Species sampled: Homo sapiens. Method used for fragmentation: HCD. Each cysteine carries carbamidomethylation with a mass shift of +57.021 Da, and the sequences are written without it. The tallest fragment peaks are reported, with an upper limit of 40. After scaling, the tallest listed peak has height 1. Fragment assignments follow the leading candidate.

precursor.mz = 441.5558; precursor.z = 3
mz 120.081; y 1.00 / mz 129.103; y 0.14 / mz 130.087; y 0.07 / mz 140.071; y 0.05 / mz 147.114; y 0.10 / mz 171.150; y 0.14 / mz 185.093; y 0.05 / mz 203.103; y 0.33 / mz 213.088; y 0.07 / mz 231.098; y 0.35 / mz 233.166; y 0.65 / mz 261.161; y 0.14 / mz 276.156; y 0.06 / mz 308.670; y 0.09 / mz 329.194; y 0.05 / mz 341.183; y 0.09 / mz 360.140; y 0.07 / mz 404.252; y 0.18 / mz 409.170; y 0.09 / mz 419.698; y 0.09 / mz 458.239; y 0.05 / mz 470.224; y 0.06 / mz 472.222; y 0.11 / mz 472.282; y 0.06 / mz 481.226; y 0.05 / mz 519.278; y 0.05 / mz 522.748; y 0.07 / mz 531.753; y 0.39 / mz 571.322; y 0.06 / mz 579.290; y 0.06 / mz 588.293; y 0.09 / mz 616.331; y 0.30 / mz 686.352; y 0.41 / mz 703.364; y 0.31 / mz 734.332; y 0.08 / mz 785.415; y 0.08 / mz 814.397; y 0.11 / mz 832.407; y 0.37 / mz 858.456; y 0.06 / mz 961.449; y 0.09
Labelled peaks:
- 120.081: immonium F
- 233.166: a2
- 531.753: y9++
- 832.407: y7
- 231.098: int. TE
- 203.103: int. TE-CO
- 703.364: y6
- 616.331: y5
- 404.252: y3
- 129.103: y1-H2O
- 261.161: b2
- 472.222: y8-H2O++
- 814.397: y7-H2O
- 147.114: y1
- 341.183: int. PDK
- 308.670: y5++
- 588.293: y10++
- 961.449: y8
- 213.088: int. PD
- 360.140: int. TEE
- 130.087: y1-NH3
- 522.748: y9-H2O++
- 470.224: int. PDKE
- 579.290: y10-H2O++
- 276.156: y2
- 185.093: int. SP
- 481.226: y8++
- 519.278: y4
Peptide: FLTEESPDKEK
Estimated confidence: 99%
Modified residues: none | Elemental formula: C58H91N13O22 | Theoretical neutral mass: 1321.6402 Da | Mass error: +4.1 ppm | Bond coverage: 10 of 10 | Protein: Rho guanine nucleotide exchange factor 35 (ARHGEF35, A5YM69) | Position in protein: 469-479 | Measured neutral mass: 1321.646 Da | Order not fixed by the main ion series: none